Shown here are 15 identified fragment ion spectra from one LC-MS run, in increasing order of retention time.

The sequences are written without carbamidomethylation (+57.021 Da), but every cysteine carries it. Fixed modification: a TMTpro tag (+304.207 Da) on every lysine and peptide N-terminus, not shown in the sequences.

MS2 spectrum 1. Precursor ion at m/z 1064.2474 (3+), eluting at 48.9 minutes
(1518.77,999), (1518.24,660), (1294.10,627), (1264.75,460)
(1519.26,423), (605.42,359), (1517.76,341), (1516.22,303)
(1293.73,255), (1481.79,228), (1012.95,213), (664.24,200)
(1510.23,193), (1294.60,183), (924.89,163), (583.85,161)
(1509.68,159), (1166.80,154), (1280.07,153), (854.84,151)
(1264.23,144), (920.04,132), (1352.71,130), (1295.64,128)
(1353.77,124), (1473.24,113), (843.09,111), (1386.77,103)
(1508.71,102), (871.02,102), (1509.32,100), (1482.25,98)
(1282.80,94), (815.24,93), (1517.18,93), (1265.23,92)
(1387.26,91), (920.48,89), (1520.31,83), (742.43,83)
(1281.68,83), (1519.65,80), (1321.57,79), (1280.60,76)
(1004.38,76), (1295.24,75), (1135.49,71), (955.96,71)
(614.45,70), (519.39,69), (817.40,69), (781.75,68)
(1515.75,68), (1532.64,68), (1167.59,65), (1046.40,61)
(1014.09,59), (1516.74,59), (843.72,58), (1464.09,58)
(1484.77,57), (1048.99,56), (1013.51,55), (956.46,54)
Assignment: DEDSGNKEQQVADEKPGK
Chance of being right: 99%
Mods: only the fixed ones; Elemental formula: C111[13C]28H228N28[15N]8O47; Error: -1.8 ppm; From protein: Ribose ABC transporter, periplasmic ribose-binding protein RbsB (KY5_6928, A0A291QKB2); Species: Streptomyces formicae
Peak labels: 519.39 [y4++], 583.85 [y5++], 605.42 [y3], 664.24 [b3], 742.43 [b8++], 854.84 [y10++], 920.04 [b11++], 1012.95 [b13++], 1135.49 [y12++], 1166.80 [y5], 1264.23 [y15++], 1281.68 [y6], 1294.10 [b15++], 1321.57 [y16++], 1352.71 [y7], 1353.77 [y7 iso1]

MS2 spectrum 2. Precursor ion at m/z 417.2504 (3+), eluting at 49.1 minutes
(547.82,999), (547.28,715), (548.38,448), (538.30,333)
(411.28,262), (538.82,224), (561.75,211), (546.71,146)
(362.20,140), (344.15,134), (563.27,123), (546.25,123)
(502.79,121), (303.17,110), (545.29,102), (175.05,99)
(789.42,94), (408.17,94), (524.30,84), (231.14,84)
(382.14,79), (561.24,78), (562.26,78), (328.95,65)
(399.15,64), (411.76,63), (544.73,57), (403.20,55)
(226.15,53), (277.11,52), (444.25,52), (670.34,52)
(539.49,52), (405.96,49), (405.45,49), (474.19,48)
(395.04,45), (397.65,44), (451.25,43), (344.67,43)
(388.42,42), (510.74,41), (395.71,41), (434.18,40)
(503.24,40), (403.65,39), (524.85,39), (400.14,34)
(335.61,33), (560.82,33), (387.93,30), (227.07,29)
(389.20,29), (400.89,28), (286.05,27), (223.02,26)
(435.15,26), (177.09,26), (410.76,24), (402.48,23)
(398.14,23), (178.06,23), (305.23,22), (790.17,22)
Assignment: RLIEMGAR
Chance of being right: 99%
Mods: only the fixed ones; Elemental formula: C47[13C]7H97N15[15N]2O14S; Error: -0.3 ppm; From protein: Nicotinate phosphoribosyltransferase (J4032_31550, A0ABY3WXX0); Species: Streptomyces formicae
Peak labels: 175.05 [y1], 231.14 [b1++], 303.17 [y3], 344.15 [b3++], 411.28 [prec-H2O+++], 434.18 [y4], 502.79 [b6++], 538.30 [b7++], 545.29 [y5-H2O], 546.25 [a2 or y5-NH3], 563.27 [y5], 789.42 [y7]

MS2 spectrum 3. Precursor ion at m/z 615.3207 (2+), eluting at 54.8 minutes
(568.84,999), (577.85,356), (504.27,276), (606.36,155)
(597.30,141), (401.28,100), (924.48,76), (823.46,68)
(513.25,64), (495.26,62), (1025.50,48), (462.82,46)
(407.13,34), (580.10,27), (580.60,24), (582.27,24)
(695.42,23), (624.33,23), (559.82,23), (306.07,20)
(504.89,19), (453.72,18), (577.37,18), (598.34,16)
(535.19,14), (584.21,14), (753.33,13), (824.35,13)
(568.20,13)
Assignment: TAFAGATTEG
Chance of being right: 90%
Mods: only the fixed ones; Elemental formula: C47[13C]7H85N11[15N]2O19; Error: +0.7 ppm; From protein: Esterase/lipase/thioesterase (KY5_6711c, A0A291QJ27); Species: Streptomyces formicae
Peak labels: 306.07 [y3], 407.13 [y4], 624.33 [b3], 695.42 [b4], 823.46 [b6], 924.48 [b7], 1025.50 [b8]

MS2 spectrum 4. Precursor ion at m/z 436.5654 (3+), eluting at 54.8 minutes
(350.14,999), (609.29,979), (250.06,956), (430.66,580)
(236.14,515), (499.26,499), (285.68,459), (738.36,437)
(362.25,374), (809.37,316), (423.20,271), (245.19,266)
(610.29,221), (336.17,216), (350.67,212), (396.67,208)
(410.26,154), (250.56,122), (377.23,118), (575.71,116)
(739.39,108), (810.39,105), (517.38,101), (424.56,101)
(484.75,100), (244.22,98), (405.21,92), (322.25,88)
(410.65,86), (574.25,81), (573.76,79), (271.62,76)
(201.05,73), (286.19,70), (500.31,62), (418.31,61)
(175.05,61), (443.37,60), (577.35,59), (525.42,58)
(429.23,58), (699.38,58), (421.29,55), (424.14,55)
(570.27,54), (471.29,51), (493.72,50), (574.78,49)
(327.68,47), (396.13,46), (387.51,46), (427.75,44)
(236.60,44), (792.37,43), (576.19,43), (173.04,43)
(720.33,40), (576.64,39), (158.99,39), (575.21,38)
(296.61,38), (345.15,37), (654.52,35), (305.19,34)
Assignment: GHAEWTFR
Chance of being right: 99%
Mods: only the fixed ones; Elemental formula: C54[13C]7H87N15[15N]2O15; Error: +0.0 ppm
Peak labels: 158.99 [immonium W], 175.05 [y1], 250.06 [b2++], 285.68 [b3++], 322.25 [y2], 350.14 [b4++], 362.25 [b1], 396.67 [y6-NH3++ or y6-H2O++], 405.21 [y6++ or y3-H2O], 423.20 [y3], 424.14 [y3 iso1], 430.66 [prec-H2O+++], 443.37 [b5++], 471.29 [a2], 484.75 [b6-H2O++], 493.72 [b6++], 499.26 [b2], 500.31 [b2 iso1], 570.27 [b3], 609.29 [y4], 610.29 [y4 iso1], 699.38 [b4], 720.33 [y5-H2O], 738.36 [y5], 739.39 [y5 iso1], 792.37 [y6-NH3], 809.37 [y6], 810.39 [y6 iso1]

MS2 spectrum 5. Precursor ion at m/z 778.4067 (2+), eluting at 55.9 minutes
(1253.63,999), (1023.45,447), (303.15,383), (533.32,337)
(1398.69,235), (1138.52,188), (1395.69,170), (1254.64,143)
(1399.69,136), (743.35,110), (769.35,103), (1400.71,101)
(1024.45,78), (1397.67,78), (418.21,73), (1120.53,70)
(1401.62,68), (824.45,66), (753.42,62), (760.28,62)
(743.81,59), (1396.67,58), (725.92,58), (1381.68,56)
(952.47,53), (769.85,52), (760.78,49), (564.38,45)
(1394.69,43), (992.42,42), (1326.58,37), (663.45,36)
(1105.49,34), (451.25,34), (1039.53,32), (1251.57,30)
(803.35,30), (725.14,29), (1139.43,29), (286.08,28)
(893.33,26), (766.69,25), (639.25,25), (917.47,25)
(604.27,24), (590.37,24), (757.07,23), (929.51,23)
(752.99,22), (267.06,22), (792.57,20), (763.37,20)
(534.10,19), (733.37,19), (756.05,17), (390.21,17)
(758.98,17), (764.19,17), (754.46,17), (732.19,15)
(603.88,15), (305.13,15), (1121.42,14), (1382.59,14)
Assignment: LDGYAQSVDQR
Chance of being right: 99%
Mods: only the fixed ones; Elemental formula: C60[13C]7H107N17[15N]2O23; Error: +1.7 ppm
Peak labels: 286.08 [y2-NH3], 303.15 [y2], 533.32 [b2], 590.37 [b3], 604.27 [y5], 753.42 [b4], 754.46 [b4 iso1], 769.35 [prec-H2O++], 803.35 [y7], 824.45 [b5], 952.47 [b6], 1023.45 [y9], 1024.45 [y9 iso1], 1039.53 [b7], 1138.52 [y10], 1139.43 [y10 iso1], 1253.63 [b9], 1254.64 [b9 iso1], 1381.68 [b10], 1382.59 [b10 iso1]

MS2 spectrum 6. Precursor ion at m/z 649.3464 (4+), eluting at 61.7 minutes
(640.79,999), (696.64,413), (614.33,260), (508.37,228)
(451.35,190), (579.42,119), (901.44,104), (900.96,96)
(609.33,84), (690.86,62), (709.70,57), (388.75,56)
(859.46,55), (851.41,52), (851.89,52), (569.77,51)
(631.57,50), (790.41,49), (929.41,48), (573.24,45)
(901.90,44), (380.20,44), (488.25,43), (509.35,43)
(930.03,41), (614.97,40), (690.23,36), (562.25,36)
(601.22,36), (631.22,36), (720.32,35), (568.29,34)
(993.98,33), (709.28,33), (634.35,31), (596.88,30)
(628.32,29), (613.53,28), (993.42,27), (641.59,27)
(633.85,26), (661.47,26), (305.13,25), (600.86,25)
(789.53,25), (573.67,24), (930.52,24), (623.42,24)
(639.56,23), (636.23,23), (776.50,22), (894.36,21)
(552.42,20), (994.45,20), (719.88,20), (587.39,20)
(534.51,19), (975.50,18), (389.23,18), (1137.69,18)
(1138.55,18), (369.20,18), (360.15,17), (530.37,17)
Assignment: AAVDAGWYPHSNQVGQTGK
Chance of being right: 99%
Mods: only the fixed ones; Elemental formula: C103[13C]14H178N28[15N]4O34; Error: +1.2 ppm; From protein: Electron transfer flavoprotein, alpha subunit (KY5_0896c, A0A291Q368); Species: Streptomyces formicae
Peak labels: 451.35 [y1], 508.37 [y2], 509.35 [y2 iso1], 609.33 [y3], 661.47 [b4], 696.64 [b17+++], 776.50 [y5-H2O], 789.53 [b6], 851.41 [b13++], 901.44 [b14++], 975.50 [b7]

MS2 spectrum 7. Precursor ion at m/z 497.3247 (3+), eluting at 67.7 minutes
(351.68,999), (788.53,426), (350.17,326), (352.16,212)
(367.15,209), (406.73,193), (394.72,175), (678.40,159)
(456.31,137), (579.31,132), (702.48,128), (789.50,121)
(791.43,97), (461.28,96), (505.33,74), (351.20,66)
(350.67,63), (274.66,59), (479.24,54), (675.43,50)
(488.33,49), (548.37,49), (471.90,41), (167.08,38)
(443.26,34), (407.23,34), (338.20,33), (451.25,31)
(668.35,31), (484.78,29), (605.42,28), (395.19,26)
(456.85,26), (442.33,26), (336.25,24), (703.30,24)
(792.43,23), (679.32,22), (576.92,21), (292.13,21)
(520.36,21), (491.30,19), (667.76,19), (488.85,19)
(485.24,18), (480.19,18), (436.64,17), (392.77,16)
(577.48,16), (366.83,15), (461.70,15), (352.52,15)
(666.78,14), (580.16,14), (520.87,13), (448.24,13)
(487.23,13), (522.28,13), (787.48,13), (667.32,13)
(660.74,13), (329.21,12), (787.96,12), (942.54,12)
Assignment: VVTAIPGPK
Chance of being right: 98%
Mods: only the fixed ones; Elemental formula: C57[13C]14H122N12[15N]4O17; Error: -0.2 ppm
Peak labels: 274.66 [y2++], 338.20 [b4++], 351.68 [y4++], 394.72 [b5++], 443.26 [b6++], 451.25 [y1], 471.90 [b7++], 520.36 [b8++], 548.37 [y2], 605.42 [y3], 675.43 [b4], 702.48 [y4], 703.30 [y4 iso1], 788.53 [b5], 789.50 [b5 iso1]

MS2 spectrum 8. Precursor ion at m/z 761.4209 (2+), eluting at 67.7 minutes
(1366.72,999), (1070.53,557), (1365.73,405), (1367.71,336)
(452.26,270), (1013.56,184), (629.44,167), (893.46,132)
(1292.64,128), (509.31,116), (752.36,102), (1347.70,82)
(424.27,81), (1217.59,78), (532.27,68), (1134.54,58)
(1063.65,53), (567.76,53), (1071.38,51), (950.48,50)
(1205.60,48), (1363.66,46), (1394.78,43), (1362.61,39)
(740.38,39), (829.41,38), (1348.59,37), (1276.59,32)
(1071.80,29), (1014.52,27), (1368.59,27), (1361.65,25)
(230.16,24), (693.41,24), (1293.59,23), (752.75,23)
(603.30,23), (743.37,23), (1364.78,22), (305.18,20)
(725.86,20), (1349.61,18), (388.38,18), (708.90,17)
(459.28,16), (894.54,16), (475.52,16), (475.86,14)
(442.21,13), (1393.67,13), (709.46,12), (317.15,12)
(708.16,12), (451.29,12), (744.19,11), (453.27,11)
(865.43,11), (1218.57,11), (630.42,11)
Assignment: FGPSAEGLAAAAR
Chance of being right: 99%
Mods: only the fixed ones; Elemental formula: C61[13C]7H109N17[15N]2O20; Error: +0.0 ppm; From protein: Polyketide chain length factor (KY5_6668c, A0A291QJK1); Species: Streptomyces formicae
Peak labels: 317.15 [y3], 424.27 [a1], 452.26 [b1], 453.27 [b1 iso1], 459.28 [y5], 509.31 [b2], 629.44 [y7], 630.42 [y7 iso1], 693.41 [b4], 740.38 [y8-H2O], 752.36 [prec-H2O++], 829.41 [y9], 893.46 [b6], 894.54 [b6 iso1], 950.48 [b7], 1013.56 [y11], 1014.52 [y11 iso1], 1063.65 [b8], 1070.53 [y12], 1071.38 [y12 iso1], 1134.54 [b9], 1205.60 [b10], 1276.59 [b11], 1347.70 [b12], 1348.59 [b12 iso1]

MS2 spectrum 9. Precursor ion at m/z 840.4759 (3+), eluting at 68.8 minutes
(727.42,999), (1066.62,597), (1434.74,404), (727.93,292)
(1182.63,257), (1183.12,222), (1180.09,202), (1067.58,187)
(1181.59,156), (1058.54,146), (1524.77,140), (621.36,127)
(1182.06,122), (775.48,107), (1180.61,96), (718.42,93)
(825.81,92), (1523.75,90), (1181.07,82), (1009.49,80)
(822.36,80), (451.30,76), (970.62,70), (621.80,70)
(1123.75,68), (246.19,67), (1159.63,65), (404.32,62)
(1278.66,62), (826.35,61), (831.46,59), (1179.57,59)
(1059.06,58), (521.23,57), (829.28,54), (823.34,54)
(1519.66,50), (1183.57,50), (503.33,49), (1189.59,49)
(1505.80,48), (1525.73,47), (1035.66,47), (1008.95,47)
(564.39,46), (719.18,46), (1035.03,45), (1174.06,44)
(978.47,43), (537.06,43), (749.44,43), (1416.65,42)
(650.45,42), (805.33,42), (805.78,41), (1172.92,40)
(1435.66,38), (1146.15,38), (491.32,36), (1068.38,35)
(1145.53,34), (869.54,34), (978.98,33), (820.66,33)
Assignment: VVFVTTDPDRDTPAHLK
Chance of being right: 99%
Mods: only the fixed ones; Elemental formula: C101[13C]14H185N25[15N]4O33; Error: +0.7 ppm; From protein: Cytochrome oxidase biogenesis protein Sco1/SenC/PrrC, putative copper metallochaperone (KY5_3981, A0A291QBB5); Species: Streptomyces formicae
Peak labels: 404.32 [b1], 451.30 [y1], 503.33 [b2], 564.39 [y2], 621.36 [y8++], 650.45 [b3], 727.42 [y10++], 749.44 [b4], 775.48 [b11++], 825.81 [b12++], 869.54 [y5], 970.62 [y6], 978.47 [b15++], 1009.49 [y15++], 1035.03 [b16++], 1058.54 [y16++], 1066.62 [b7], 1067.58 [b7 iso1], 1278.66 [b9], 1434.74 [b10], 1435.66 [b10 iso1]

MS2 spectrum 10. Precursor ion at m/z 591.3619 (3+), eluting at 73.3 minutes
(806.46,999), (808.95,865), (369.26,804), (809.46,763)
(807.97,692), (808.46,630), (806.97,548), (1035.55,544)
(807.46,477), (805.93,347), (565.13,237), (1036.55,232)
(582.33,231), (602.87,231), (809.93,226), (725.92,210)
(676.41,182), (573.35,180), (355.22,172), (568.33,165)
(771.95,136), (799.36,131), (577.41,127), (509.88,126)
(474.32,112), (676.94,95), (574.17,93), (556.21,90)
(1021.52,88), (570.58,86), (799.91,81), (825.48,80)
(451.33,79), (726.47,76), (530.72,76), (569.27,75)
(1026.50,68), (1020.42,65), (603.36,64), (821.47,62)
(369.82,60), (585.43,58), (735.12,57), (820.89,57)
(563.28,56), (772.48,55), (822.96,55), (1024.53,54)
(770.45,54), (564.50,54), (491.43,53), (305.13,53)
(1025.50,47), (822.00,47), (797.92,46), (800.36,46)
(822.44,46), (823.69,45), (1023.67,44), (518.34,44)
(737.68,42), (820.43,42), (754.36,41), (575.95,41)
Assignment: KPLAGEFVFR
Chance of being right: 99%
Mods: only the fixed ones; Elemental formula: C72[13C]14H136N16[15N]4O19; Error: -0.2 ppm
Peak labels: 305.13 [y2-NH3], 369.26 [b1++], 474.32 [b3++], 509.88 [b4++ or y9-NH3++], 518.34 [y9++], 568.33 [y4], 569.27 [y4 iso1], 602.87 [b6++], 676.41 [b7++], 725.92 [b8++], 737.68 [b1], 754.36 [y6], 799.36 [b9++], 806.46 [a2], 825.48 [y7], 1035.55 [y9], 1036.55 [y9 iso1]

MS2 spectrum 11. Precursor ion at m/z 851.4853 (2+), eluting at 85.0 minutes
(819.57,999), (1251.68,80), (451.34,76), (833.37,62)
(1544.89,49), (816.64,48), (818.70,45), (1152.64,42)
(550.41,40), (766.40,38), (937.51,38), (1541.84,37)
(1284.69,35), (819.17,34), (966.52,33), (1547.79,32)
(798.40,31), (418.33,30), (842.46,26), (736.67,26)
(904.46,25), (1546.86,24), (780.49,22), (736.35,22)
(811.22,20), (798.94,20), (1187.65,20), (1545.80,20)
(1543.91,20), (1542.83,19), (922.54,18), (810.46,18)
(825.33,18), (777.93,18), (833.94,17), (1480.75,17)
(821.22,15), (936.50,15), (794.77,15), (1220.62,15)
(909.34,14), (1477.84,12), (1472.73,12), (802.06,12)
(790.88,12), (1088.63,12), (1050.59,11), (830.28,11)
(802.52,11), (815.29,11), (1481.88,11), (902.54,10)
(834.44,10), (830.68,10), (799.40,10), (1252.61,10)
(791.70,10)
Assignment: LSM(ox)QWWVK
Chance of being right: 90%
Mods: oxidation on M3; Elemental formula: C68[13C]14H126N14[15N]4O18S; Error: -0.5 ppm; From protein: Valine--tRNA ligase (valS, A0ABY3WR93); Species: Streptomyces formicae
Peak labels: 418.33 [b1], 451.34 [y1], 550.41 [y2], 736.67 [y3], 780.49 [b4], 842.46 [prec-H2O++], 904.46 [y4-H2O], 966.52 [b5], 1152.64 [b6], 1251.68 [b7], 1252.61 [b7 iso1], 1284.69 [y7]

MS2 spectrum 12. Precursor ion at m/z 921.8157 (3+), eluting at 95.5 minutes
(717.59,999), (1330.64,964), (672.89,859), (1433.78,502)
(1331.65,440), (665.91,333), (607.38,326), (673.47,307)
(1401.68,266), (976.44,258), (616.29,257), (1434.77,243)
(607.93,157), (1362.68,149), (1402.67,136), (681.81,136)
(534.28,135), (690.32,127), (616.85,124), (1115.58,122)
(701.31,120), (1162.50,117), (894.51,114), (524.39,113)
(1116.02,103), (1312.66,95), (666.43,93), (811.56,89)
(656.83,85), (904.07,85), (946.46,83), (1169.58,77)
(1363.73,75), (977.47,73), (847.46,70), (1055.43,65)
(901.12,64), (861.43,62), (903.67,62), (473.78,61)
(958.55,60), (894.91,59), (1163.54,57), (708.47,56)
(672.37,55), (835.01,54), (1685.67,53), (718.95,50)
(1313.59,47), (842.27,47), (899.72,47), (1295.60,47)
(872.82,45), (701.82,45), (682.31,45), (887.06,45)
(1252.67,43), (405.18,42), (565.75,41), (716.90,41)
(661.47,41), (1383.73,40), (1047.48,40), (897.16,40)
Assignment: VAADWVTTTLAPAWGTQGVEETR
Chance of being right: 99%
Mods: only the fixed ones; Elemental formula: C117[13C]7H192N30[15N]2O39; Error: +1.9 ppm; From protein: Uncharacterized protein (KY5_5136, A0A291QF98); Species: Streptomyces formicae
Peak labels: 405.18 [y3], 524.39 [b7++], 534.28 [y4], 616.29 [y5-NH3], 656.83 [y12-H2O++], 661.47 [b4], 665.91 [y12++], 672.37 [y6-H2O], 681.81 [b10++], 690.32 [y6], 701.31 [y13++], 708.47 [b11-H2O++], 717.59 [b11++], 847.46 [b5], 894.51 [b14++], 946.46 [b6], 976.44 [y9], 977.47 [y9 iso1], 1047.48 [b7], 1115.58 [b19++], 1162.50 [y10], 1163.54 [y10 iso1], 1312.66 [y12-H2O], 1330.64 [y12], 1331.65 [y12 iso1], 1362.68 [b10], 1363.73 [b10 iso1], 1383.73 [y13-H2O], 1401.68 [y13], 1402.67 [y13 iso1], 1433.78 [b11], 1434.77 [b11 iso1]

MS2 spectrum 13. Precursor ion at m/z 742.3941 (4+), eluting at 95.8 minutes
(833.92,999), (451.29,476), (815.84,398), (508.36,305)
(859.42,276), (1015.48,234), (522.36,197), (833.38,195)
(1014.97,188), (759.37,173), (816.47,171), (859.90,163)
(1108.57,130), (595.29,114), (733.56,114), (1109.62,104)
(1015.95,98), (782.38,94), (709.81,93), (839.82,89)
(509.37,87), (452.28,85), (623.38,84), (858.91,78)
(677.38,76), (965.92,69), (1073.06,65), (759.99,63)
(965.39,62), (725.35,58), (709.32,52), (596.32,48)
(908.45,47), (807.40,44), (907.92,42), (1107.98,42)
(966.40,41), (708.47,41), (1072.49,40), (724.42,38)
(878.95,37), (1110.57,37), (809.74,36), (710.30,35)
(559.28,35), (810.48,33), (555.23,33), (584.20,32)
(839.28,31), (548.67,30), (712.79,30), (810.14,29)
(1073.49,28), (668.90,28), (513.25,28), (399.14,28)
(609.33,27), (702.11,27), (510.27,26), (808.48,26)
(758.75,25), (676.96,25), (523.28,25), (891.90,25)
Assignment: ACAEAFAAAGALVHVADVDAETAK
Chance of being right: 90%
Mods: only the fixed ones; Elemental formula: C117[13C]14H210N30[15N]4O41S; Error: +0.3 ppm; From protein: D-beta-hydroxybutyrate dehydrogenase (KY5_6970, A0A291QK91); Species: Streptomyces formicae
Peak labels: 451.29 [y1], 452.28 [y1 iso1], 508.36 [a2], 522.36 [y2], 523.28 [y2 iso1], 623.38 [y3], 807.40 [b5], 808.48 [b5 iso1], 907.92 [b16++], 1015.48 [b18++]

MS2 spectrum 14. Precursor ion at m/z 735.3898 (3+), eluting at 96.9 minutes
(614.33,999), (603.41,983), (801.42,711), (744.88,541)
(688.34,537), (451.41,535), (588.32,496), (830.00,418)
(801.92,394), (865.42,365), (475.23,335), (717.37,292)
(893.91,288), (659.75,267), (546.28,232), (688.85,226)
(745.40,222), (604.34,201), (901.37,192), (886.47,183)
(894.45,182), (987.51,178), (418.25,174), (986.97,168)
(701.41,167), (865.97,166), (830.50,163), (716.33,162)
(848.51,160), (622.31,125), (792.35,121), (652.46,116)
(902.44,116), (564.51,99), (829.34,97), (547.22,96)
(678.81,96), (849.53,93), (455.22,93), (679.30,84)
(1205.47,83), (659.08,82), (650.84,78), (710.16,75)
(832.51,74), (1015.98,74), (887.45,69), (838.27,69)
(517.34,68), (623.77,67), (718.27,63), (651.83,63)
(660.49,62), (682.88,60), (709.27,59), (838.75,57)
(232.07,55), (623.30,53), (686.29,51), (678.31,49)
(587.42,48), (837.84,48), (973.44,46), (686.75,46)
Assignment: DIALDEDEIGLLGAGWGR
Chance of being right: 99%
Mods: only the fixed ones; Elemental formula: C91[13C]7H155N23[15N]2O32; Error: +1.4 ppm; From protein: Nudix hydrolase domain-containing protein (KY5_7331c, A0A291QKW1); Species: Streptomyces formicae
Peak labels: 232.07 [y2], 418.25 [y3], 475.23 [y4], 546.28 [y5], 547.22 [y5 iso1], 603.41 [y6], 622.31 [y12++], 650.84 [b9-H2O++], 659.75 [b9++], 679.30 [b10-H2O++], 686.75 [y13++], 688.34 [b10++], 716.33 [y7], 717.37 [b4], 718.27 [b4 iso1], 801.92 [b12++], 829.34 [y8], 830.00 [b13++], 832.51 [b5], 865.42 [b14++], 886.47 [y9], 887.45 [y9 iso1], 893.91 [b15++], 986.97 [b16++], 1015.98 [b17++], 1205.47 [b8]

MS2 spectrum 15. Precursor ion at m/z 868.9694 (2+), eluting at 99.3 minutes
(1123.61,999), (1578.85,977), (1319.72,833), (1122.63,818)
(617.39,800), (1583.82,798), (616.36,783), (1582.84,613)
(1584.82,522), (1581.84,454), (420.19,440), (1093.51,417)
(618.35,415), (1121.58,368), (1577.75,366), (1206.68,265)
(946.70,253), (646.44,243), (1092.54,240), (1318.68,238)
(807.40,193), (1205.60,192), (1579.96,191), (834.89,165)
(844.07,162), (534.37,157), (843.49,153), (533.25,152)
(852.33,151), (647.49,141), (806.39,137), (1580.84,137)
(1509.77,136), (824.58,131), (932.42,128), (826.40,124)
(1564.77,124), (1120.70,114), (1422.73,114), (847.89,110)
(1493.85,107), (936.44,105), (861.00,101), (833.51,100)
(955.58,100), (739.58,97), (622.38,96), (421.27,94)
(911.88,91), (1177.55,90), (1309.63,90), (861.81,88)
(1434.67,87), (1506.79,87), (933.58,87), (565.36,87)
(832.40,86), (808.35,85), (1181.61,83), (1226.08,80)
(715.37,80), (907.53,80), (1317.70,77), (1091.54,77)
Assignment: DLICVTDWLAAR
Chance of being right: 90%
Mods: only the fixed ones; Elemental formula: C71[13C]7H126N18[15N]2O22S; Error: -0.5 ppm
Peak labels: 420.19 [b1], 421.27 [b1 iso1], 533.25 [b2], 616.36 [y5], 646.44 [b3], 806.39 [b4], 832.40 [y7], 1091.54 [y9], 1121.58 [b7], 1317.70 [y11]

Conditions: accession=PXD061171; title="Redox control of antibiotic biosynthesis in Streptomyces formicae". Sample organism: Streptomyces formicae. Experimental condition: material: whole-cell biomass; medium: SFM agar; time: 5 days growth. Enzymatic digestion was performed using trypsin. For these measurements the instrument was Orbitrap Eclipse and fragmentation was done by CID. Fragment m/z values are accurate only to about 0.5.